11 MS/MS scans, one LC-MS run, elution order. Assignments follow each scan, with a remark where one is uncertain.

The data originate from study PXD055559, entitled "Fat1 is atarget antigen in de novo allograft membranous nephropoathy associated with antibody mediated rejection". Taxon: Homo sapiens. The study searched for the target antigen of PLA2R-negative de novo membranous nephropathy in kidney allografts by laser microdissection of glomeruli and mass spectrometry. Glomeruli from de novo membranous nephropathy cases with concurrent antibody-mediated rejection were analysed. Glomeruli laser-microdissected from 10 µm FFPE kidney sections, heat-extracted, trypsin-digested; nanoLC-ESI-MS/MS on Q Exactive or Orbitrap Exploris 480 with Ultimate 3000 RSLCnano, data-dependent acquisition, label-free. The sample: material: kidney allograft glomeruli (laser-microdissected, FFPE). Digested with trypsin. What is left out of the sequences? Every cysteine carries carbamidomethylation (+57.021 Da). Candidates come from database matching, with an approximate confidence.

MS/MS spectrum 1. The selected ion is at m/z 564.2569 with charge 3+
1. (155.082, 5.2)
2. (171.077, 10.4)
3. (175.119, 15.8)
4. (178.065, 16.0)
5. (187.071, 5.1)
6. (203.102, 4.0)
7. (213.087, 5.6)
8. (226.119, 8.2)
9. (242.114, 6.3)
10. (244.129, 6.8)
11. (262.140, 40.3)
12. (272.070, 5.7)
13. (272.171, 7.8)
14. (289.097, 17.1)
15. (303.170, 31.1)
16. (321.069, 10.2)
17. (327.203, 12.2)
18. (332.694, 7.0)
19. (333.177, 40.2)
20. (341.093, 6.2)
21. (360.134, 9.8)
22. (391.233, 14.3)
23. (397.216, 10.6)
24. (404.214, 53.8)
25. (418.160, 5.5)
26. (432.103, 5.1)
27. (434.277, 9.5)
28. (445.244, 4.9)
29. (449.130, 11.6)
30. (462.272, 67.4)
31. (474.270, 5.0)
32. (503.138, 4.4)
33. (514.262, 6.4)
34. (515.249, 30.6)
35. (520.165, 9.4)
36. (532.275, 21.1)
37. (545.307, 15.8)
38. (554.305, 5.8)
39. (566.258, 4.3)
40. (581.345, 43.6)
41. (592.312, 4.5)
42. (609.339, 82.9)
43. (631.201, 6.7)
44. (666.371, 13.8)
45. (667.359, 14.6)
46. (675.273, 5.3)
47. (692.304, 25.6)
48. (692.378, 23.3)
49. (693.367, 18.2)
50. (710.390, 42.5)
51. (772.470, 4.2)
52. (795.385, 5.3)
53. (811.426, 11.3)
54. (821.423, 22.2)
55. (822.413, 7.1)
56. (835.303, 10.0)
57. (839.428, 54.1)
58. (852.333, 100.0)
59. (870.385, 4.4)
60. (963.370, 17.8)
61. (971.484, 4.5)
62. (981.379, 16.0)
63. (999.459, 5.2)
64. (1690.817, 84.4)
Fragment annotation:
187.071 int. AD
244.129 y2-H2O
262.140 y2
289.097 int. CQ
303.170 b2-NH3
321.069 int. CC
333.177 y3
360.134 int. CQA
391.233 b3
404.214 y4
418.160 y7-NH3 2+
434.277 a4
445.244 b4-NH3
449.130 int. CCQ
462.272 b4
514.262 y5-H2O
515.249 y5-NH3
520.165 int. CCQA
532.275 y5
581.345 a5
592.312 b5-NH3
609.339 b5
675.273 y6-NH3
692.304 y6
692.378 b6-H2O
693.367 b6-NH3
710.390 b6
821.423 b7-H2O
822.413 b7-NH3
835.303 y7-NH3
839.428 b7
852.333 y7
963.370 y8-H2O
981.379 y8
999.459 b8
Peptide call: YK[+28.0313]AAFTECCQAADK
Est. probability: 85%
Other possibilities: another sequence or form 15%
Elemental formula: C72H111N19O24S2
Intensity explained: 74%
Neutral mass: 1689.749 Da
Residues whose order the peaks leave open: Y1-A3, D13-K14

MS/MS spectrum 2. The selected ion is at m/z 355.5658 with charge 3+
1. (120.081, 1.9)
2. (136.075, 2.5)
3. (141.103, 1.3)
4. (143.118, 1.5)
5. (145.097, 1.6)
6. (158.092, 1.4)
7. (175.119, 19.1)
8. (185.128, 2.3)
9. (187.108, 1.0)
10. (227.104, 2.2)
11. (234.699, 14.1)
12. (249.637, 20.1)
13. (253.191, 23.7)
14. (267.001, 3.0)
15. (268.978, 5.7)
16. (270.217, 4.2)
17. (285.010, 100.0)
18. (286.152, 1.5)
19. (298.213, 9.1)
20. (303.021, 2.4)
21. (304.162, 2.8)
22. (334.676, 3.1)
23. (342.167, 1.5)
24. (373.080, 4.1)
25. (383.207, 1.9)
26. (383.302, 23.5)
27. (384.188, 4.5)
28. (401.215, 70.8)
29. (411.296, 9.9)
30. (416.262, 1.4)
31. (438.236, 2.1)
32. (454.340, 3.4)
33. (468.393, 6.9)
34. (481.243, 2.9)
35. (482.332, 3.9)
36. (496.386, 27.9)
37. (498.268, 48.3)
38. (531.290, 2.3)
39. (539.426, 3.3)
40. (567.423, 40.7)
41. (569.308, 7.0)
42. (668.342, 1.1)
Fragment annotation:
158.092 y1-NH3
175.119 y1
185.128 int. IA
227.104 int. PE
249.637 y4 2+
253.191 b2-NH3
270.217 b2
286.152 y2-H2O
298.213 int. IIA
304.162 y2
383.207 y3-H2O
383.302 b3
384.188 y3-NH3
401.215 y3
454.340 int. K[+28.0313]IIA
468.393 a4
481.243 y4-NH3
496.386 b4
498.268 y4
539.426 a5
567.423 b5
569.308 y5
Peptide call: IK[+28.0313]IIAPPER
Est. probability: 90%
Other possibilities: none
Elemental formula: C50H89N13O12
Intensity explained: 67%
Neutral mass: 1063.676 Da
Residues whose order the peaks leave open: I1-K2

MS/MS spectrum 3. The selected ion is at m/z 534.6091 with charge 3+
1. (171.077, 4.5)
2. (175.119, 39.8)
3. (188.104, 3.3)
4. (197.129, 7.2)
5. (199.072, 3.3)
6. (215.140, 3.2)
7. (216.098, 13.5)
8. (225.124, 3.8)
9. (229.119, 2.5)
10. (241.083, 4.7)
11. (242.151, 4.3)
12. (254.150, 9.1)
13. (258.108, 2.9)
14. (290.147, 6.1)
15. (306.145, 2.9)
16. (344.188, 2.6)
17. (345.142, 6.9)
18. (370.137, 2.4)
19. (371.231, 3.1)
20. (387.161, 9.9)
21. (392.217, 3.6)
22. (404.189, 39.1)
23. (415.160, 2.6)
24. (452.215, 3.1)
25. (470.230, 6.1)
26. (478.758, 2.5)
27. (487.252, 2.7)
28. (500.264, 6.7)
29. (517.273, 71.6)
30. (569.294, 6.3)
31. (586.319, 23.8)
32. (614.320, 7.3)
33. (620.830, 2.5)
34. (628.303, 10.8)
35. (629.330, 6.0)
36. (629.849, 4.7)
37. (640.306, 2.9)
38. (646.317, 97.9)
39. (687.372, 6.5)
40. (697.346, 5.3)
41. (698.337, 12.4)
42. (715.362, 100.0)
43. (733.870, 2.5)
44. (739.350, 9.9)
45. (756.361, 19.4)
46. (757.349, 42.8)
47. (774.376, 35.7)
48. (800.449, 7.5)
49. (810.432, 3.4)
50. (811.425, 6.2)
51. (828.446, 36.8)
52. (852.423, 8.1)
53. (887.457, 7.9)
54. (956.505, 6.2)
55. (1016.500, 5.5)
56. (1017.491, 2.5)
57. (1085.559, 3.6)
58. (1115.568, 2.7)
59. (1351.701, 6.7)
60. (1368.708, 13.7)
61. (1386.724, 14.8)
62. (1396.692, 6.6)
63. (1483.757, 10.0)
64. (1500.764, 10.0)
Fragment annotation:
175.119 y1
188.104 a2
199.072 b2-NH3
216.098 b2
229.119 int. VE
242.151 int. LQ
258.108 int. QE
290.147 y2
345.142 b3
371.231 int. EK[+14.0157]V
387.161 y3-NH3
404.189 y3
478.758 b8 2+
487.252 b4
517.273 y4
569.294 b5-NH3
586.319 b5
620.830 y10-NH3 2+
628.303 y5-H2O
646.317 y5
687.372 a6
697.346 b6-H2O
698.337 b6-NH3
715.362 b6
756.361 y6-H2O
757.349 y6-NH3
774.376 y6
800.449 a7
810.432 b7-H2O
811.425 b7-NH3
828.446 b7
887.457 y7
956.505 b8
1016.500 y8
1115.568 y9
1368.708 y11-H2O
1386.724 y11
1500.764 y12
Peptide call: TNEK[+14.0157]VELQELNDR
Est. probability: 85%
Other possibilities: another sequence or form 15%
Elemental formula: C66H112N20O26
Intensity explained: 84%
Neutral mass: 1600.805 Da
Residues whose order the peaks leave open: none

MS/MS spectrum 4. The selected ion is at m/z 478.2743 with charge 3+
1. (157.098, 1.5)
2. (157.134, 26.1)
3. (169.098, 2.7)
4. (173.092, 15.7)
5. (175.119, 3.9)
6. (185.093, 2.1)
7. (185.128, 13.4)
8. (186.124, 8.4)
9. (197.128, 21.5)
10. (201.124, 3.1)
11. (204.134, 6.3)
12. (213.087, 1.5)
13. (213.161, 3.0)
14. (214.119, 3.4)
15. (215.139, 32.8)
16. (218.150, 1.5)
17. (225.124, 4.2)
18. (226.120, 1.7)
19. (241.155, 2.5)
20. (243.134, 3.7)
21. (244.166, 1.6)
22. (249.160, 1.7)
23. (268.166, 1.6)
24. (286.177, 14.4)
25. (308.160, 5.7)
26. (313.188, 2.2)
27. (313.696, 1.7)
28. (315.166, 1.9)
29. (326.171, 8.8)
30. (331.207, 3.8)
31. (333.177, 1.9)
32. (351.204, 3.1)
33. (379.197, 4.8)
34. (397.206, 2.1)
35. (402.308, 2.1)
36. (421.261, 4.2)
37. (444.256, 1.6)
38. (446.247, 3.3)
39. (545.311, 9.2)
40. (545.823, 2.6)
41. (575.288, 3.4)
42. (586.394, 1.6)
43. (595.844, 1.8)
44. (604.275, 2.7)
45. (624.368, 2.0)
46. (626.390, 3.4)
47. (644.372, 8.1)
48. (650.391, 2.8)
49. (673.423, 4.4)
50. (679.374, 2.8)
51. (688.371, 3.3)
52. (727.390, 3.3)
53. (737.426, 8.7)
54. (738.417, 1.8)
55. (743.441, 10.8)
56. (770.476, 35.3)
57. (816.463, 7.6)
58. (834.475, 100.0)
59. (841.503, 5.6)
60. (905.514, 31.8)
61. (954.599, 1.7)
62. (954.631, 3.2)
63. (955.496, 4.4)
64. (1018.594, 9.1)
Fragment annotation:
157.098 int. PS-CO
157.134 int. AL-CO
169.098 int. AP
173.092 int. TA
185.093 int. PS
185.128 int. AL
215.139 a2
225.124 b2-H2O
243.134 b2
268.166 int. ITA-H2O
286.177 int. ITA
326.171 b3-H2O
397.206 b4-H2O
402.308 y3
444.256 y8-H2O 2+
575.288 int. PSTM[+15.9949]K[+14.0157]
586.394 y5-CH4SO
595.844 y11 2+
650.391 y5
673.423 y6-CH4SO
688.371 int. PSTM[+15.9949]K[+14.0157]I
737.426 y6
770.476 y7-CH4SO
816.463 y7-H2O
834.475 y7
905.514 y8
954.599 y9-CH4SO
1018.594 y9
Peptide call: EITALAPSTM[+15.9949]K[+14.0157]IK
Est. probability: 80%
Other possibilities: EITALAPSTM[+15.9949]KIK[+14.0157] 5%; another sequence or form 15%
Neutral mass: 1431.801 Da

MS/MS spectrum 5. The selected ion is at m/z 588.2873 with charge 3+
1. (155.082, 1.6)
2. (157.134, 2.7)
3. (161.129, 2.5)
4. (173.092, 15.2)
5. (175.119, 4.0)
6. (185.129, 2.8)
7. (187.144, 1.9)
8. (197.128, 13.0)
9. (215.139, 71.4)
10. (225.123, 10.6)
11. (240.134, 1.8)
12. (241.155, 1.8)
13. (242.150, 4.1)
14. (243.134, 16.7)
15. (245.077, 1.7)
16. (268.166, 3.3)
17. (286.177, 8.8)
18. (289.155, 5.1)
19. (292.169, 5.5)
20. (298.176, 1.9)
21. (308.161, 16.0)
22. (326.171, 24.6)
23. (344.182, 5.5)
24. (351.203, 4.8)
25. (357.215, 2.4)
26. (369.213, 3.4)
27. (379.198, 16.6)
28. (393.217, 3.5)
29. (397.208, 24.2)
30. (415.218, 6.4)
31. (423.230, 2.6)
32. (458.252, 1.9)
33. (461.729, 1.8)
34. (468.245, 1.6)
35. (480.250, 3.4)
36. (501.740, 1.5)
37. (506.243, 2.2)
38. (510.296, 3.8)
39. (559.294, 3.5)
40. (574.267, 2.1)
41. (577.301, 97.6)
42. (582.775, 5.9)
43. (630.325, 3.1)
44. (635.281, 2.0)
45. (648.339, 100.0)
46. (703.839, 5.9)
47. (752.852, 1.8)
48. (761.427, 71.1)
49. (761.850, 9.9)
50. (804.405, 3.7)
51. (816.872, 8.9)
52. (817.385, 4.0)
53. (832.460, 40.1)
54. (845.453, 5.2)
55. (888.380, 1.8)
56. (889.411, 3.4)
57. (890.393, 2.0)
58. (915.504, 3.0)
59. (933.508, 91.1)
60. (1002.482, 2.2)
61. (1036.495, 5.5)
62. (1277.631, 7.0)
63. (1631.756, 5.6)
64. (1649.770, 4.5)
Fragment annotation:
175.119 y1
225.123 b2-NH3
242.150 b2
461.729 y7 2+
506.243 y4
574.267 y9-NH3 2+
582.775 y9 2+
630.325 y10-H2O 2+
635.281 y5
703.839 y11 2+
752.852 y12-NH3 2+
816.872 y13-NH3 2+
1036.495 y8
1277.631 y10
1631.756 y13-H2O
1649.770 y13
Peptide call: LQDEIQNMK[+28.0313]EEMAR
Est. probability: 35%
Other possibilities: another sequence or form 65%
Neutral mass: 1761.840 Da

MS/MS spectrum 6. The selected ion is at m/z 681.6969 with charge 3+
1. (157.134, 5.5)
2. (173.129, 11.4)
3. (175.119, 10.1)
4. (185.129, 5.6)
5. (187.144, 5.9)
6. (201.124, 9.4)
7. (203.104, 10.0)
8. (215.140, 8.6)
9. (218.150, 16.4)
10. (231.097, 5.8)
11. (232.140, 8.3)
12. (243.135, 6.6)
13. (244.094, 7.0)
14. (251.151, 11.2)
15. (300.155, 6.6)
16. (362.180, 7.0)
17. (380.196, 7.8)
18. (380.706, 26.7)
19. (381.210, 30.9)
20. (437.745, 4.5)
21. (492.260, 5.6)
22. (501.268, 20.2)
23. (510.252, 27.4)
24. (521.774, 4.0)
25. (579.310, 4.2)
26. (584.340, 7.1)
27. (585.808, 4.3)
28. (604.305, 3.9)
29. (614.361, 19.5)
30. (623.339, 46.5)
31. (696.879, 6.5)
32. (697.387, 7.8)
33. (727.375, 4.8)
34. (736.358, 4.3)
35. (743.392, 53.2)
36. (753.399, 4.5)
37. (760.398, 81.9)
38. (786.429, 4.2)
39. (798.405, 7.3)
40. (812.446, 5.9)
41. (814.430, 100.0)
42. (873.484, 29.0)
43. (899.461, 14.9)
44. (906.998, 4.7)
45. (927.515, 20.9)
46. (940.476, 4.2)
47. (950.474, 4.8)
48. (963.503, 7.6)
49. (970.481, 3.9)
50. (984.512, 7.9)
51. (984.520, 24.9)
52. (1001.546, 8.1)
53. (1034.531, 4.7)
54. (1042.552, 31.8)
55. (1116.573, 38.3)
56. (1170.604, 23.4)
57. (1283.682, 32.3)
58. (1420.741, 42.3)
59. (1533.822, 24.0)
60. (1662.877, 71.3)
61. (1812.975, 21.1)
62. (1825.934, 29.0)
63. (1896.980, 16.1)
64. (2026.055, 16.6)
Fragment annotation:
157.134 int. AI-CO
185.129 int. AI
201.124 y2-NH3
203.104 a2
215.140 int. LE-CO
218.150 y2
231.097 b2
243.135 int. LE
244.094 int. DQ
251.151 int. LH
300.155 int. AID
362.180 int. HLE-H2O
380.196 int. HLE
380.706 y6 2+
381.210 y3
492.260 y8-H2O 2+
501.268 b4
510.252 y4
521.774 b9 2+
585.808 b10 2+
614.361 b5
623.339 y5
743.392 b6
760.398 y6
814.430 b7
873.484 y7
906.998 y15 2+
927.515 b8
940.476 b16-NH3 2+
984.512 y8-NH3
1001.546 y8
1042.552 b9
1116.573 y9
1170.604 b10
1283.682 b11
1420.741 b12
1533.822 b13
1662.877 b14
1812.975 y15
1825.934 b15
1896.980 b16
Peptide call: TEK[+14.0157]QLEAIDQLHLEYAK
Est. probability: 85%
Other possibilities: another sequence or form 15%
Elemental formula: C91H147N23O30
Intensity explained: 84%
Neutral mass: 2042.069 Da
Residues whose order the peaks leave open: T1-E2, K3-Q4

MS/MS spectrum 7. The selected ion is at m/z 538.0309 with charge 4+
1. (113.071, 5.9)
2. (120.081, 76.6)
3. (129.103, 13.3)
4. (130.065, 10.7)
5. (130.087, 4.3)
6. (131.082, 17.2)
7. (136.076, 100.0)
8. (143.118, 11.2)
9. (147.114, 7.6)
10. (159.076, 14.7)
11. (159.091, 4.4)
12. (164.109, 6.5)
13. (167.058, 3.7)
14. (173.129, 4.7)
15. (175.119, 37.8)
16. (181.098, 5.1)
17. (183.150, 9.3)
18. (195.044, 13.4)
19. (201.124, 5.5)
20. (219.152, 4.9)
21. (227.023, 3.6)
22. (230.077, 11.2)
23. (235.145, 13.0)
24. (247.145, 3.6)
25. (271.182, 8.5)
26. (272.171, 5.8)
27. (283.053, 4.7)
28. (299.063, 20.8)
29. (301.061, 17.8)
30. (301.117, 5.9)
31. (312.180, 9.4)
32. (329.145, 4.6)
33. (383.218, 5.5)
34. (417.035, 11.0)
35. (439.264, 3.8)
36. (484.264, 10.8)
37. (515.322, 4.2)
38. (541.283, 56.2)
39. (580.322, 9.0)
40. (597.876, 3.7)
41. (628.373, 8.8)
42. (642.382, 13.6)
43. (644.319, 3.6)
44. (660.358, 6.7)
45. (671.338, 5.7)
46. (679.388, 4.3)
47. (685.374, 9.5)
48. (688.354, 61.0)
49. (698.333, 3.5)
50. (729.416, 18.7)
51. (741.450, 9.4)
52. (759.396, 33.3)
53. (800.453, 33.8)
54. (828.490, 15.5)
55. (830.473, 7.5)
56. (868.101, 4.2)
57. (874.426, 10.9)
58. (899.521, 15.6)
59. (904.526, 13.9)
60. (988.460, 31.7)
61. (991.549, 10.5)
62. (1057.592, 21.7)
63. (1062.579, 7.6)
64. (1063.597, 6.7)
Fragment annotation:
120.081 F immonium
131.082 a2
136.076 Y immonium
159.076 b2
173.129 int. SL-CO
175.119 y1
181.098 y5 3+
201.124 int. SL
230.077 int. ND
301.117 int. NDA
312.180 y2
329.145 int. VND
383.218 y3
484.264 y4
515.322 b5
541.283 y5
671.338 y6-NH3
688.354 y6
759.396 y7
800.453 b8
874.426 y8
899.521 b9
988.460 y9
1062.579 b10
Peptide call: ASLSK[+28.0313]LGDVYVNDAFGTAHR
Est. probability: 85%
Other possibilities: another sequence or form 15%
Elemental formula: C95H149N27O30
Intensity explained: 61%
Neutral mass: 2148.094 Da
Residues whose order the peaks leave open: A1-S2, L3-K5, L6-D8

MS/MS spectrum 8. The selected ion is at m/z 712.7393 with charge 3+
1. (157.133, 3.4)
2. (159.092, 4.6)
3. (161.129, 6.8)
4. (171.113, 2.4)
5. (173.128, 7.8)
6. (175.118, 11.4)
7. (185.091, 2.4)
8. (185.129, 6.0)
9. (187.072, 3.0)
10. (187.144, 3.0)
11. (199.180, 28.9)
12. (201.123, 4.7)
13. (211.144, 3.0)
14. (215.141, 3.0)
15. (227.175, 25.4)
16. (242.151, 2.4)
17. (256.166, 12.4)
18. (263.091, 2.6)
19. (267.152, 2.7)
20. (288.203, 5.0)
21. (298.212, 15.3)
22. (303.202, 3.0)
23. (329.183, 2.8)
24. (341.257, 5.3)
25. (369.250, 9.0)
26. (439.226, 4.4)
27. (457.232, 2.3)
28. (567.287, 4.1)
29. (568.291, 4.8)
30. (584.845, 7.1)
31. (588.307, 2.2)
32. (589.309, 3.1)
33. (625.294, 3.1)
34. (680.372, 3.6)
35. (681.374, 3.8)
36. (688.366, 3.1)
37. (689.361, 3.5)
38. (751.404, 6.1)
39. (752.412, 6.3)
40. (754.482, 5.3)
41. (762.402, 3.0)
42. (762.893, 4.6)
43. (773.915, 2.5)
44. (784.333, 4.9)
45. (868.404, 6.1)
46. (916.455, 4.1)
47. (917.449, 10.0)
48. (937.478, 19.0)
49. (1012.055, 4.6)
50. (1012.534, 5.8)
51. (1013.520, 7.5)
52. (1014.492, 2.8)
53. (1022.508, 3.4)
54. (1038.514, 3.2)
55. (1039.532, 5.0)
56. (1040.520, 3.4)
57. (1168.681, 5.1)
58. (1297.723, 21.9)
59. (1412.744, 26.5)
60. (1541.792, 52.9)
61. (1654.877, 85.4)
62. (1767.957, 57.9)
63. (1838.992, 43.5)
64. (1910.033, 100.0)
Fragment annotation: no assignments
Peptide call: no confident match
Neutral mass: 2135.196 Da

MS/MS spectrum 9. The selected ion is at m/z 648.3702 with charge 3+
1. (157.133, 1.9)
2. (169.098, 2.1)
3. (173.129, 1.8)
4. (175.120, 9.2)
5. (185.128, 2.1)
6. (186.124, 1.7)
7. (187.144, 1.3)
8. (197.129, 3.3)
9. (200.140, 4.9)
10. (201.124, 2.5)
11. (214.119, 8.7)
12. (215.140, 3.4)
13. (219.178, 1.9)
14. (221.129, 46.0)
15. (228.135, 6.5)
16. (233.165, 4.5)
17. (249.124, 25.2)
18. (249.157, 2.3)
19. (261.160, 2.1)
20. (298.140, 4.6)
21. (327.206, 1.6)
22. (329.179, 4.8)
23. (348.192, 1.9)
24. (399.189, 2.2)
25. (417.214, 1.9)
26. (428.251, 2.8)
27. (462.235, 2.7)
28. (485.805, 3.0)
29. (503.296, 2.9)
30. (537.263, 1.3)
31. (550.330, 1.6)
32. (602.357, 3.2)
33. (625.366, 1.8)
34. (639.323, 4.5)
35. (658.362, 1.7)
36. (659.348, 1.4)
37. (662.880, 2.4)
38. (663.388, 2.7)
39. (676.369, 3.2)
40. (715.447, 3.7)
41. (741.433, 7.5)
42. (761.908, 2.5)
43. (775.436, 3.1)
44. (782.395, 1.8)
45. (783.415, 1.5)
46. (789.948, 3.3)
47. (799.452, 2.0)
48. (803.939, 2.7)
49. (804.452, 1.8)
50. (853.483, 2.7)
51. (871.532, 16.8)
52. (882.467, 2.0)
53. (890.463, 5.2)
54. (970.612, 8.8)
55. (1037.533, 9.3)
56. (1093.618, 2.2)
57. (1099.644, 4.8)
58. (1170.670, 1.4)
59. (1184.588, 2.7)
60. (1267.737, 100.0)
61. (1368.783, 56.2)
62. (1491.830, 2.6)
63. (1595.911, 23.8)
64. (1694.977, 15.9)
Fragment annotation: no assignments
Peptide call: unknown
Neutral mass: 1942.089 Da

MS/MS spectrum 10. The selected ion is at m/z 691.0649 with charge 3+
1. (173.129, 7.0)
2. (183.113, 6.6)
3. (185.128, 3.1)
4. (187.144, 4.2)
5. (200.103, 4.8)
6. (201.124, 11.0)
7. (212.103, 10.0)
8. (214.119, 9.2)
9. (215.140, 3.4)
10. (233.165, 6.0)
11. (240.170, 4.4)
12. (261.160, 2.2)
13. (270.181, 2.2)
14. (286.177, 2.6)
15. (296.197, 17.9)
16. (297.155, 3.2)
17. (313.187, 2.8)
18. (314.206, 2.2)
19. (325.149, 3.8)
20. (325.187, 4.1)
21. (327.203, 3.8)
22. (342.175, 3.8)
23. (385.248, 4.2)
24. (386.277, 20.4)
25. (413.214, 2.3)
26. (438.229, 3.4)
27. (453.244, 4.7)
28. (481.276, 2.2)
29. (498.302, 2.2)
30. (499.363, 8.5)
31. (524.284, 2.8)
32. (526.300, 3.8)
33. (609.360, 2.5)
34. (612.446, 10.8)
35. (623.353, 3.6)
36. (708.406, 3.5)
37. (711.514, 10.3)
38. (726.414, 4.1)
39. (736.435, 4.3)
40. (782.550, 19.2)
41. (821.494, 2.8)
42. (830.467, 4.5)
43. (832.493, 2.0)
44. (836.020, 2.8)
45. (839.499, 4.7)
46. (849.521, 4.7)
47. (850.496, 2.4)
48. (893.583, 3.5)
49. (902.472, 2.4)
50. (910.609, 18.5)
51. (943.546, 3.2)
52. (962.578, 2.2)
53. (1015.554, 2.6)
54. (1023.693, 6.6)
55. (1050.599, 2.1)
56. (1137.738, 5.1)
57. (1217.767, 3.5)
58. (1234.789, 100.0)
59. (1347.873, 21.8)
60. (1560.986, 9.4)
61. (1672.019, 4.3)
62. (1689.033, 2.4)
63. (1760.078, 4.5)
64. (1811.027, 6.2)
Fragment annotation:
233.165 a2
261.160 b2
830.467 y7
832.493 y14-H2O 2+
902.472 b7
943.546 y8
1015.554 b8
1811.027 y15
Peptide call: FLEQQNK[+14.0157]ILLAELEQLK
Est. probability: 30%
Other possibilities: FLE[+14.0157]QQNKILLAELEQLK 5%; another sequence or form 65%
Neutral mass: 2070.173 Da

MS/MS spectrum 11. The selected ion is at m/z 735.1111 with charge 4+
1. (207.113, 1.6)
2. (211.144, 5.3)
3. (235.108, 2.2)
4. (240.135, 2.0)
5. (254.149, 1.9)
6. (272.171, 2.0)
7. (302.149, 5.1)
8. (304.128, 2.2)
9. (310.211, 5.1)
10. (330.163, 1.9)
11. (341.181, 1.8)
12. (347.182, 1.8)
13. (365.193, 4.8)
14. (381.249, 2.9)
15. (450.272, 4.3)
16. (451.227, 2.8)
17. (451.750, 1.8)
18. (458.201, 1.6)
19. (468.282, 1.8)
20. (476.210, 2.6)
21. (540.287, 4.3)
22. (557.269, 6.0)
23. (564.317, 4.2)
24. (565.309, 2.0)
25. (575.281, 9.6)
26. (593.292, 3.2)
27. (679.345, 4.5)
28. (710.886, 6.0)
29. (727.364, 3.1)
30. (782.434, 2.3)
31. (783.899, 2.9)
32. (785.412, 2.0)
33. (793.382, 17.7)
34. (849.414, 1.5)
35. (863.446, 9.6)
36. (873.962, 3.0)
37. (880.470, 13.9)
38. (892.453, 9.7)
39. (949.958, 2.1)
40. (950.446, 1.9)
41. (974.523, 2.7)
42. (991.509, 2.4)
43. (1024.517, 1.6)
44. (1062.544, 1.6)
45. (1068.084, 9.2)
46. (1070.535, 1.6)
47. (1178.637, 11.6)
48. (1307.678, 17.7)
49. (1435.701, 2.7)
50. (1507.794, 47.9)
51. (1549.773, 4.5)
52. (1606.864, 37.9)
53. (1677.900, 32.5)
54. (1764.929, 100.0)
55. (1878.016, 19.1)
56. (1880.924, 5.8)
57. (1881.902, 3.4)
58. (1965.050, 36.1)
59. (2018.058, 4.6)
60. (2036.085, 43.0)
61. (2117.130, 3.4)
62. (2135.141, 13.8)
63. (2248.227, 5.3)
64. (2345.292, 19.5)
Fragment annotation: no assignments
Peptide call: no peptide assigned
Neutral mass: 2936.415 Da